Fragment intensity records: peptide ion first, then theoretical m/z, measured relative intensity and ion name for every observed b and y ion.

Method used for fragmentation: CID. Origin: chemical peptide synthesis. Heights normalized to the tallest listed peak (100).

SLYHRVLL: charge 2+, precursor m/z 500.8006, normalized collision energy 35
201.1234 26 (b2)
245.1860 7 (y2)
251.1264 2 (b4^2)
319.2108 14 (y5^2)
329.1770 5 (b5^2)
344.2544 45 (y3)
364.1867 9 (b3)
378.7112 41 (b6^2)
400.7425 100 (y6^2)
435.2532 91 (b7^2)
457.2845 10 (y7^2)
637.4144 42 (y5)
657.3467 12 (b5)
756.4152 17 (b6)
800.4777 45 (y6)
869.4992 3 (b7)

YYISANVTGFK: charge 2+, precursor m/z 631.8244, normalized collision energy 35
327.1339 57 (b2)
351.2027 6 (y3)
440.2180 17 (b3)
452.2504 9 (y4)
468.7611 5 (y9^2)
527.2500 6 (b4)
550.2928 2 (y10^2)
551.3188 3 (y5)
598.2871 5 (b5)
665.3617 17 (y6)
712.3301 1 (b6)
736.3988 19 (y7)
811.3985 3 (b7)
823.4308 84 (y8)
912.4462 3 (b8)
936.5149 100 (y9)
1099.5782 4 (y10)
1116.5360 3 (b10)

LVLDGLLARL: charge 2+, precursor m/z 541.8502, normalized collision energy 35
213.1598 23 (b2)
288.2030 11 (y2)
326.2438 6 (b3)
359.2401 27 (y3)
435.7740 15 (y8^2)
441.2708 12 (b4)
472.3242 25 (y4)
476.3029 100 (b9^2)
485.3082 2 (y9^2)
498.2922 8 (b5)
585.4083 6 (y5)
611.3763 14 (b6)
642.4297 22 (y6)
724.4603 15 (b7)
757.4567 30 (y7)
795.4974 8 (b8)
870.5407 84 (y8)
951.5986 5 (b9)
969.6091 2 (y9)

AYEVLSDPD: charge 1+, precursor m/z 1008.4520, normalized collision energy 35
364.1503 4 (b3)
433.1565 2 (y4)
463.2187 9 (b4)
546.2406 6 (y5)
576.3028 45 (b5)
645.3090 13 (y6)
663.3348 17 (b6)
774.3516 7 (y7)
778.3618 100 (b7)
875.4146 1 (b8)
937.4149 1 (y8)

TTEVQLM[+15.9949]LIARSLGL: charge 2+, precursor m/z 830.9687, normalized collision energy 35
302.2074 3 (y3)
389.2395 6 (y4)
545.3406 31 (y5)
615.8655 3 (y11^2)
616.3777 34 (y6)
636.8527 77 (b11^2)
665.3998 6 (y12^2)
680.3687 54 (b12^2)
729.4617 20 (y7)
736.9107 69 (b13^2)
765.4214 100 (b14^2)
819.3917 3 (b7)
842.5458 11 (y8)
932.4758 9 (b8)
989.5812 9 (y9)
1045.5598 29 (b9)
1102.6653 6 (y10)
1116.5969 26 (b10)
1230.7239 6 (y11)
1272.6980 31 (b11)
1359.7301 23 (b12)

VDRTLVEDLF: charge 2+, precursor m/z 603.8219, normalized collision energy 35
215.1026 1 (b2)
279.1703 7 (y2)
371.2037 2 (b3)
394.1973 4 (y3)
407.2269 2 (b7^2)
464.7404 24 (b8^2)
472.2514 4 (b4)
496.7742 2 (y8^2)
521.2824 100 (b9^2)
523.2399 13 (y4)
554.2877 6 (y9^2)
585.3355 18 (b5)
622.3083 3 (y5)
684.4039 27 (b6)
813.4465 21 (b7)
928.4734 22 (b8)
1041.5575 29 (b9)

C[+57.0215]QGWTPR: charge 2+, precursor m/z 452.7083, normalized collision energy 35
175.1190 5 (y1)
272.1717 35 (y2)
289.0965 35 (b2)
346.1180 14 (b3)
372.6930 2 (y6^2)
373.2194 48 (y3)
532.1973 14 (b4)
559.2987 15 (y4)
616.3202 100 (y5)
633.2449 5 (b5)
744.3787 2 (y6)

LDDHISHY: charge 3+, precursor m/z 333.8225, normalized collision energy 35
182.0812 5 (y1)
229.1183 3 (b2)
241.1057 2 (b4^2)
260.1317 2 (y4^2)
319.1401 3 (y2)
328.6612 3 (y5^2)
386.1747 18 (y6^2)
406.1721 3 (y3)
409.6932 6 (b7^2)
443.6881 100 (y7^2)
481.2041 2 (b4)
519.2562 2 (y4)

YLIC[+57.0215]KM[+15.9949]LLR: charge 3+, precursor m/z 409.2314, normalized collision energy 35
175.1190 1 (y1)
274.6649 1 (y4^2)
277.1547 11 (b2)
288.2030 1 (y2)
338.7124 2 (y5^2)
390.2387 3 (b3)
401.2871 2 (y3)
418.7277 10 (y6^2)
475.2697 100 (y7^2)
531.8118 9 (y8^2)
548.3225 2 (y4)

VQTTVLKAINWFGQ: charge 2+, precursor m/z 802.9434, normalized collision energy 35
329.1819 2 (b3)
351.1663 19 (y3)
430.2296 1 (b4)
529.2980 7 (b5)
537.2456 18 (y4)
627.8639 3 (b11^2)
642.3821 7 (b6)
651.2885 62 (y5)
689.3799 2 (y12^2)
701.3981 11 (b12^2)
729.9088 8 (b13^2)
753.4092 2 (y13^2)
764.3726 10 (y6)
770.4771 7 (b7)
835.4097 12 (y7)
841.5142 13 (b8)
954.5983 100 (b9)
963.5047 22 (y8)
1068.6411 29 (b10)
1076.5887 32 (y9)
1175.6571 6 (y10)
1254.7205 30 (b11)
1276.7048 5 (y11)
1377.7526 11 (y12)
1401.7889 19 (b12)
1458.8103 9 (b13)

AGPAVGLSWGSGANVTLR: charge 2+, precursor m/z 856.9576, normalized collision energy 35
288.2030 3 (y2)
297.1557 9 (b4)
389.2507 26 (y3)
396.2242 22 (b5)
437.7407 1 (y9^2)
453.2456 8 (b6)
488.3191 10 (y4)
566.3297 29 (b7)
602.3621 20 (y5)
630.8384 2 (y12^2)
653.3617 21 (b8)
659.3491 2 (y13^2)
673.3992 14 (y6)
708.8834 13 (y14^2)
730.4206 35 (y7)
744.4019 4 (y15^2)
792.9283 37 (y16^2)
817.4526 41 (y8)
821.4390 40 (y17^2)
839.4410 99 (b9)
874.4741 100 (y9)
896.4625 14 (b10)
983.4945 15 (b11)
1040.5160 6 (b12)
1060.5535 58 (y10)
1111.5531 15 (b13)
1147.5854 94 (y11)
1225.5961 9 (b14)
1260.6696 18 (y12)
1317.6909 88 (y13)
1324.6644 26 (b15)
1416.7594 9 (y14)
1425.7122 7 (b16)
1487.7965 1 (y15)
1538.7961 7 (b17)

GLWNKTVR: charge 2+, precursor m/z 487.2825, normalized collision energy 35
171.1128 4 (b2)
175.1190 8 (y1)
274.1874 6 (y2)
300.1686 3 (b5^2)
309.1901 3 (y5^2)
357.1921 6 (b3)
375.2350 29 (y3)
402.2298 100 (y6^2)
458.7718 12 (y7^2)
471.2350 6 (b4)
503.3300 23 (y4)
599.3300 2 (b5)
617.3729 48 (y5)
700.3777 3 (b6)
799.4461 3 (b7)
803.4523 26 (y6)